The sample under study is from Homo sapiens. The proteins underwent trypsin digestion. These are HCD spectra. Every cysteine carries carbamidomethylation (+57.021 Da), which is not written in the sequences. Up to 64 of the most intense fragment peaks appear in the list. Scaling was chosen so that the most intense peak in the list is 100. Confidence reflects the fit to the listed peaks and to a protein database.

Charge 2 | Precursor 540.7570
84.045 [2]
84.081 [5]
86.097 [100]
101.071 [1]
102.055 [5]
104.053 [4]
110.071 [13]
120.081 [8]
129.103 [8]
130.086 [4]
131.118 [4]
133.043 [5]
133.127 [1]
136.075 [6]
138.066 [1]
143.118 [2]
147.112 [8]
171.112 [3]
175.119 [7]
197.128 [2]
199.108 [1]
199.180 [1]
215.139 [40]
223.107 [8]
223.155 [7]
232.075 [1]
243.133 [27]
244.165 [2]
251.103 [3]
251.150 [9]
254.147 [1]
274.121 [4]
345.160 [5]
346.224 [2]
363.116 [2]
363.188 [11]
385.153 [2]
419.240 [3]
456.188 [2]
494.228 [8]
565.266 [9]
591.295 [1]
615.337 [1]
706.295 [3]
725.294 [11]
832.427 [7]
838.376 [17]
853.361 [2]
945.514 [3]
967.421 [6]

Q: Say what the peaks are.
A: 86.10 immonium L/I; 215.14 a_2; 243.13 b_2; 838.38 y_7; 363.19 y_3; 725.29 y_6; 565.27 y_5; 147.11 y_1; 494.23 y_4; 129.10 y_1-18; 967.42 y_8; 102.06 immonium E; 133.04 immonium C(cam); 345.16 internal LCA; 84.08 immonium K-17; 274.12 internal LC; 104.05 immonium M; 130.09 y_1-17; 84.05 immonium E-18; 363.12 internal CAM; 232.08 internal CA

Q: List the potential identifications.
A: IELCAMSEK, 99%

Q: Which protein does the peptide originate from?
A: SWI/SNF-related matrix-associated actin-dependent regulator of chromatin subfamily A containing DEAD/H box 1 (SMARCAD1, Q9H4L7), residues 738 to 746.